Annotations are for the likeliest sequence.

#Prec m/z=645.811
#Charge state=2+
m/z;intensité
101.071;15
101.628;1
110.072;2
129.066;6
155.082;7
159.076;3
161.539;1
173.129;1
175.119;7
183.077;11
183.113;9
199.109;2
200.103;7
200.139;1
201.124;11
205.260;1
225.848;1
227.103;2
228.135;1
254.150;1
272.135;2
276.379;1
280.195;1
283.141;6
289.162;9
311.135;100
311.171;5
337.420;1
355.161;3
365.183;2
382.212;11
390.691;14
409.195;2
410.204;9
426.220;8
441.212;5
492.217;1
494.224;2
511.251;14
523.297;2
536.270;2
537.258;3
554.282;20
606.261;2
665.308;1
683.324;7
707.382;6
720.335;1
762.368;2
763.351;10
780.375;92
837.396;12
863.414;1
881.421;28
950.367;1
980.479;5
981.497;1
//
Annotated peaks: 175.119 y1, 289.162 y2, 426.220 y3, 554.282 y4, 683.324 y5, 780.375 y6, 390.691 y6²⁺, 881.421 y7, 441.212 y7²⁺, 183.077 b2, 311.135 b3, 410.204 b4, 511.251 b5, 272.135 y2-NH3, 409.195 y3-NH3, 536.270 y4-H2O, 537.258 y4-NH3, 665.308 y5-H2O, 762.368 y6-H2O, 763.351 y6-NH3, 863.414 y7-H2O, 494.224 b5-NH3, 155.082 a2, 283.141 a3, 173.129 int(VT-CO), 183.113 int(VT-H2O), 199.109 int(TP), 200.103 int(AQ), 200.139 int(QV-CO), 201.124 int(VT), 227.103 int(PE), 228.135 int(QV), 355.161 int(PEQ), 492.217 int(PEQH), 606.261 int(PEQHN), 101.071 imm Q, 110.072 imm H
Best hit: [Gln->pyro-Glu]-QAQVTPEQHNR (99%)
Matched intensity: 86% | From protein: 5-methyltetrahydropteroyltriglutamate--homocysteine S-methyltransferase (met-8, Q1K5P6) | Species: Neurospora crassa | Measured neutral mass: 1289.607 Da | Residues whose order the peaks leave open: Q1-A2

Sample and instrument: The sample comes from Neurospora crassa. Conditions of this sample: strain: FGSC 2489; genotype: wild type; medium: Vogel's salts, pre-grown on 2% sucrose; treatment: D-galacturonic acid + L-rhamnose; dose: 1 mM each; time: 2 minute. Protein cleavage by trypsin. The instrument in this experiment was Q Exactive.